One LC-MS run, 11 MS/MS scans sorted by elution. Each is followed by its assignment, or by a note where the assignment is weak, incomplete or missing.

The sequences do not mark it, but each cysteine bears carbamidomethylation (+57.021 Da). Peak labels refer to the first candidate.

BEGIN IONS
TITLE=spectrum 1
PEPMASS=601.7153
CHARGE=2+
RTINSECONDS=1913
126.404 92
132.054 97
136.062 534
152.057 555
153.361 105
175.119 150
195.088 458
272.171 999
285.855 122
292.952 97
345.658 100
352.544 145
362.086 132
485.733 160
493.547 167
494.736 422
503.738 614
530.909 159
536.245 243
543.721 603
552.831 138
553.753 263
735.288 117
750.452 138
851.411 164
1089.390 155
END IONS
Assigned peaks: y1 +R = 175.12; y2 +P = 272.17; b2 +HG = 195.09; b3 +S[Phospho] = 362.09
Shortlist:
1. HGS[Phospho]SDISS[Phospho]PR: weak
2. HGSS[Phospho]DISS[Phospho]PR: very weak
3. HGS[Phospho]S[Phospho]DISSPR: very weak
4. HGSSDIS[Phospho]S[Phospho]PR: very weak
Precursor neutral mass: 1201.416 Da

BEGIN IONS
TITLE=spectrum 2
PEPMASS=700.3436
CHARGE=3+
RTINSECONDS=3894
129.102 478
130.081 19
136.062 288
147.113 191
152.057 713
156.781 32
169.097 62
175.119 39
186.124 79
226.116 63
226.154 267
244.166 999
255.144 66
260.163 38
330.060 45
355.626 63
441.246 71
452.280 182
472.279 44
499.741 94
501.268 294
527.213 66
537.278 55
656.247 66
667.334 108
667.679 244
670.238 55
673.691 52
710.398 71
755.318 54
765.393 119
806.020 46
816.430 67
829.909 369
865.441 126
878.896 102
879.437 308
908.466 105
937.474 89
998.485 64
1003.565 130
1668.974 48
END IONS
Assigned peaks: y1 +K = 147.11; y2 +P = 244.17; y4 +EV = 472.28; y9 = 998.49; y9 2+ = 499.74; y15 2+ = 816.43; b2 +KG = 186.12; b16 2+ = 878.90; y1-H2O = 129.10; y2-H2O = 226.15; y16-NH3 2+ = 865.44; y17-H3PO4 2+ = 908.47; b2-NH3 = 169.10; b3-H3PO4 = 255.14; b7-H3PO4 = 710.40; b10-H3PO4 = 1003.57; b15-H3PO4 2+ = 765.39; b16-H3PO4 2+ = 829.91; b17-H3PO4 2+ = 879.44; p-H3PO4 3+ = 667.68; internal PQGED = 527.21; internal PQGEDE = 656.25
Shortlist:
1. KGS[Phospho]DALRPPVPQGEDEVPK: very strong
Mass error: -0.3 ppm; Cleavages seen: 7 of 18; Precursor neutral mass: 2098.009 Da

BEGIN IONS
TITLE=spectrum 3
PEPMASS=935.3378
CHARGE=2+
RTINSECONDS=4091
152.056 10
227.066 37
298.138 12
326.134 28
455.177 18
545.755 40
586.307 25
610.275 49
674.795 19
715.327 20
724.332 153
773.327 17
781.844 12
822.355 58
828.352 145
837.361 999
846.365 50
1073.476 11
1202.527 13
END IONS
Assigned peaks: y12 2+ = 773.33; y5-H3PO4 = 586.31; y9-H3PO4 2+ = 545.76; y10-H3PO4 2+ = 610.28; y11-H3PO4 2+ = 674.80; y12-H3PO4 2+ = 724.33; y13-H3PO4 2+ = 781.84; b2-H3PO4 = 227.07; b3-H3PO4 = 326.13; b4-H3PO4 = 455.18
Shortlist:
1. [Acetyl]-S[Phospho]DVEENNFEGRES[Phospho]R: strong
Mass error: -0.3 ppm; Cleavages seen: 1 of 13; Precursor neutral mass: 1868.661 Da

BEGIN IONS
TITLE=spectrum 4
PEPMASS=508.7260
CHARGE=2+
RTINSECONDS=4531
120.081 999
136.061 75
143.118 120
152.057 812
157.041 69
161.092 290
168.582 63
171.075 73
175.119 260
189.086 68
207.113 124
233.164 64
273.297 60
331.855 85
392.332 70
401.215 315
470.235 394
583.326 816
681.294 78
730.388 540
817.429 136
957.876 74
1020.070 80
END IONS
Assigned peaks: y1 +R = 175.12; y3 +PE = 401.22; y5 +LS[Phospho] = 681.29; b2 +TS = 189.09; y4-H3PO4 = 470.24; y5-H3PO4 = 583.33; y6-H3PO4 = 730.39; y7-H3PO4 = 817.43; b2-H2O = 171.08; a2 = 161.09; immonium F = 120.08
Shortlist:
1. TSFLS[Phospho]PER: very strong
Mass error: -0.1 ppm; Cleavages seen: 4 of 7; Precursor neutral mass: 1015.437 Da

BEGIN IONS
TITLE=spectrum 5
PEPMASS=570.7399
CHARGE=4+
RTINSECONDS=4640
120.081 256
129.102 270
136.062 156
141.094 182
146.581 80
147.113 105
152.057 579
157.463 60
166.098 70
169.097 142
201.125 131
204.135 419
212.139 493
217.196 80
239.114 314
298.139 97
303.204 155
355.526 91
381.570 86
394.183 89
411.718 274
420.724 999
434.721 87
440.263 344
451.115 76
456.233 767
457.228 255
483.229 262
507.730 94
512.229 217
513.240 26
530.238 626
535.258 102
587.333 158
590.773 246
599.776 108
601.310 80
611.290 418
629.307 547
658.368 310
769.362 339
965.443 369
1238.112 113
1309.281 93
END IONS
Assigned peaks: y1 +K = 147.11; y2 +G = 204.14; y3 +V = 303.20; y4 +H = 440.26; y5 +F = 587.33; y6 +A = 658.37; b2 +HT = 239.11; b5 +FSG = 530.24; b6 +V = 629.31; y1-H2O = 129.10; y9-H3PO4 2+ = 457.23; b5-H2O = 512.23; b6-H2O = 611.29; b8-H3PO4 = 769.36; b9-H3PO4 2+ = 434.72; a6 = 601.31; immonium F = 120.08
Shortlist:
1. HTFSGVAS[Phospho]VESSS[Phospho]GEAFHVGK: weak
2. HTFSGVASVES[Phospho]SS[Phospho]GEAFHVGK: very weak
3. HTFSGVASVESS[Phospho]S[Phospho]GEAFHVGK: very weak
4. HTFSGVAS[Phospho]VES[Phospho]SSGEAFHVGK: very weak
Precursor neutral mass: 2278.930 Da

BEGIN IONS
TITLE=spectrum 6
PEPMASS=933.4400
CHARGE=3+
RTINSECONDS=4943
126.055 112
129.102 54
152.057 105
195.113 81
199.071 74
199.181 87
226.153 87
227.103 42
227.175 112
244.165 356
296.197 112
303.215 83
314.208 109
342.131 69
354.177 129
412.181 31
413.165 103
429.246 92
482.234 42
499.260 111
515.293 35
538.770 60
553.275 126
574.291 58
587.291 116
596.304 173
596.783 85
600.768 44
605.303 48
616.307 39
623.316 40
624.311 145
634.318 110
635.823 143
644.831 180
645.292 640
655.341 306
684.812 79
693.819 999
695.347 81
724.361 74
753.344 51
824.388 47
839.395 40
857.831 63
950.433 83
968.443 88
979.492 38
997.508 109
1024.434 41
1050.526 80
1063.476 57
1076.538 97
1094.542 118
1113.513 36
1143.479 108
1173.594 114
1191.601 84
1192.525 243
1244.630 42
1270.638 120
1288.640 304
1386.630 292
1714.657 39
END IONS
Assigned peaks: y2 +PK = 244.17; y4 +GQ = 429.25; y6 +PE = 655.34; y9 +TTS[Phospho] = 1024.43; y11 +PA = 1192.53; y12 2+ +P = 645.29; y13 +P = 1386.63; y13 2+ = 693.82; b2 +LL = 227.18; b3 +S = 314.21; b11 = 997.51; y1-H2O = 129.10; y2-H2O = 226.15; y7-H3PO4 = 724.36; y11-H3PO4 = 1094.54; y12-H3PO4 = 1191.60; y12-H3PO4 2+ = 596.30; y13-H3PO4 2+ = 644.83; y13-H2O 2+ = 684.81; b3-H2O = 296.20; a2 = 199.18; internal PP = 195.11; internal EP = 227.10; internal PGAQ = 354.18; internal PEGQ = 412.18; internal PGAQGA = 482.23
Shortlist:
1. LLSMPGAQGAAAAGSEPPPATTS[Phospho]PEGQPK: strong
Mass error: -0.4 ppm; Cleavages seen: 10 of 28; Precursor neutral mass: 2797.298 Da

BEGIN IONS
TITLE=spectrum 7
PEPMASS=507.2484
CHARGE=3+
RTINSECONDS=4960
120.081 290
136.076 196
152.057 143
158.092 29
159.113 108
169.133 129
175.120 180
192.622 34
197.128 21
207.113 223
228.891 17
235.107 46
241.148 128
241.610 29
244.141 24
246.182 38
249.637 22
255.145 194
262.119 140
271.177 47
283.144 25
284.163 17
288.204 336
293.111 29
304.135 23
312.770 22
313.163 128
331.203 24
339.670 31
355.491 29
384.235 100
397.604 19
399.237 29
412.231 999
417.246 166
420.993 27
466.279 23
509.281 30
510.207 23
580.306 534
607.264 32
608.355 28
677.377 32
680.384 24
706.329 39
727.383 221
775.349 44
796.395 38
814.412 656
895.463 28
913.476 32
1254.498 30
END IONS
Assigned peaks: y1 +R = 175.12; y2 +I = 288.20; y3 +E = 417.25; y4 +Y = 580.31; y5 +F = 727.38; y6 +S = 814.41; y7 +V = 913.48; b2 +SR = 244.14; b4 +S[Phospho]V = 510.21; b5 +P = 607.26; b5 2+ = 304.14; b6 +V = 706.33; y1-NH3 = 158.09; y2-NH3 = 271.18; y3-H2O = 399.24; y6-H2O = 796.40; y7-H2O = 895.46; b3-H3PO4 = 313.16; b4-H3PO4 = 412.23; b5-H3PO4 = 509.28; b5-H3PO4 2+ = 255.15; b6-H3PO4 = 608.36; b7-H2O = 775.35; internal VP-CO = 169.13; internal VP = 197.13; internal SF-CO = 207.11; internal SF = 235.11; internal PVS = 284.16; internal YE = 293.11; immonium F = 120.08; immonium Y = 136.08
Shortlist:
1. SRS[Phospho]VPVSFYEIR: strong
Mass error: +0.1 ppm; Cleavages seen: 9 of 11; Precursor neutral mass: 1518.723 Da

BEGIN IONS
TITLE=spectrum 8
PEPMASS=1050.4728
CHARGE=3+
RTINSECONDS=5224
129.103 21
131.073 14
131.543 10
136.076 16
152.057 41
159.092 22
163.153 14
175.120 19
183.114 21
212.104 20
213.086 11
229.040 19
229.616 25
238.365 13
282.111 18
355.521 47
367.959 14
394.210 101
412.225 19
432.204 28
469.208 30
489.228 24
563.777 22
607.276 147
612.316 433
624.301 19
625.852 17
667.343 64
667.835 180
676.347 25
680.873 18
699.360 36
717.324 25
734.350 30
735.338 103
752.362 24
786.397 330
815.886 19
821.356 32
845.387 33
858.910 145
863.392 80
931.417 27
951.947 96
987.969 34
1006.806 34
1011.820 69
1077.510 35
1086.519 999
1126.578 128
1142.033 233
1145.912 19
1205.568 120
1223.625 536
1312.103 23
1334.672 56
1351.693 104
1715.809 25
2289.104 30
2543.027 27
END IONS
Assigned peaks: y1 +R = 175.12; y3 +PC = 432.20; y4 +G = 489.23; y6 +PL = 699.36; y7 +S = 786.40; y10 +PKD = 1126.58; y11 +P = 1223.63; y11 2+ = 612.32; y12 +Q = 1351.69; y12 2+ = 676.35; y15 2+ +SYD = 858.91; y16 2+ +W = 951.95; y19 2+ +PTA = 1086.52; y12-NH3 = 1334.67; y12-H2O 2+ = 667.34; y12-NH3 2+ = 667.84; y19-H2O 2+ = 1077.51; y20-NH3 2+ = 1142.03; y21-H2O 2+ = 1205.57; y23-NH3 2+ = 1312.10; b2-H2O = 212.10; b2-NH3 = 213.09; b4-H3PO4 = 412.23; b6-H3PO4 = 624.30; b7-H3PO4 = 752.36; internal PDQQ = 469.21; immonium Y = 136.08; immonium W = 159.09
Shortlist:
1. QTLS[Phospho]PDQQPTAWSYDQPPKDSPLGPCR: strong
Mass error: +0.1 ppm; Cleavages seen: 11 of 26; Precursor neutral mass: 3148.397 Da

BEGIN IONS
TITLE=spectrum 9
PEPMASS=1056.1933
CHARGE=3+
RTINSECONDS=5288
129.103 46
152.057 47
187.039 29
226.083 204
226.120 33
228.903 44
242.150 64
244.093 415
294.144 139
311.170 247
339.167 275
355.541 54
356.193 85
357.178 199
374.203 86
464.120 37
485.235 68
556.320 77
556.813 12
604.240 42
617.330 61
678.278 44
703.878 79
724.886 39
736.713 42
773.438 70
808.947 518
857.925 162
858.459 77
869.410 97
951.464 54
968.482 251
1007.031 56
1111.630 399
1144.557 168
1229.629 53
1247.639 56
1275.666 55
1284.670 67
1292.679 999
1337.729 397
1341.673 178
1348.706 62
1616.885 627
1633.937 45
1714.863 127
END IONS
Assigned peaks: y5 = 617.33; y6 +R = 773.44; y9 +PLQ = 1111.63; y9 2+ = 556.32; y11 +PE = 1337.73; y14 +PIS[Phospho] = 1714.86; y24 2+ = 1341.67; b2 +EN = 244.09; b3 +L = 357.18; b4 +Q = 485.24; y1-H2O = 129.10; y12-H3PO4 2+ = 703.88; y14-H3PO4 = 1616.89; y14-H3PO4 2+ = 808.95; y24-H3PO4 2+ = 1292.68; b2-H2O = 226.08; b3-H2O = 339.17; internal QP = 226.12; internal LQ = 242.15; internal NLQ = 356.19; internal PIS[Phospho]PE = 604.24
Shortlist:
1. ENLQPQSSGVQGQVPIS[Phospho]PEPLQRPEMLK: strong
Mass error: +1.6 ppm; Cleavages seen: 8 of 27; Precursor neutral mass: 3165.558 Da

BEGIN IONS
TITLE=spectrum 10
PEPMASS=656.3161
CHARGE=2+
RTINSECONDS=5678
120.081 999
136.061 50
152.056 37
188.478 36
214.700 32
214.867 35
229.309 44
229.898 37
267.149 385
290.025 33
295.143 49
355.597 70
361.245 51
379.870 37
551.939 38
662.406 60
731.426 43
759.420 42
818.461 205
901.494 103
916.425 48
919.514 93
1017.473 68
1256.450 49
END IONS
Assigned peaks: y3 +TLK = 361.25; y6 +TSL = 662.41; y8 +SS[Phospho] = 916.43; y9 +T = 1017.47; b2 +FF = 295.14; y7-H3PO4 = 731.43; y8-H3PO4 = 818.46; y9-H3PO4 = 919.51; a2 = 267.15; immonium F = 120.08
Shortlist:
1. FFTSS[Phospho]TSLTLK: moderate
2. FFTS[Phospho]STSLTLK: very weak
Precursor neutral mass: 1310.618 Da

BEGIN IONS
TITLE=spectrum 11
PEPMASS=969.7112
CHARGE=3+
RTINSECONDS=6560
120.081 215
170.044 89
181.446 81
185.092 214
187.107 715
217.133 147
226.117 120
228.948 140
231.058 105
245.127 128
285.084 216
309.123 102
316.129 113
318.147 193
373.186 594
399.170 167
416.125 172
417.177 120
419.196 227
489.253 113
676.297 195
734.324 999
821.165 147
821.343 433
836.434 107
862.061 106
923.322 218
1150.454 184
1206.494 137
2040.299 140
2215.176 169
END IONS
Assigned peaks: y2 +S[Phospho]V = 285.08; y3 +M = 416.13; b2 +DD = 231.06; b9 = 923.32; b11 +LN = 1150.45; y2-H3PO4 = 187.11; y3-H3PO4 = 318.15; y4-H3PO4 = 419.20; y7-H3PO4 = 734.32; y8-H3PO4 = 821.34; internal SP = 185.09; internal PF-CO = 217.13; internal PF = 245.13; internal PSM = 316.13; internal PFQ = 373.19; internal PSMT = 417.18; internal PFQSES = 676.30; immonium F = 120.08
Shortlist:
1. DDGEMGGNFLNPFQSESYSPSMTMS[Phospho]V: strong
Mass error: -0.2 ppm; Cleavages seen: 5 of 25; Precursor neutral mass: 2906.112 Da

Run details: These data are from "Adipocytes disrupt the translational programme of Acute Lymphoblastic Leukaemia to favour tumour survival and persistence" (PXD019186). The sample derives from Homo sapiens. Sample conditions: strain: Nalm-6; material: leukaemia cells isolated from co-culture; health: acute lymphoblastic leukaemia; medium: RPMI 1640 with 10% FBS; extract: phosphopeptides (TiO2 enrichment). enzyme=trypsin. Recorded on Q Exactive.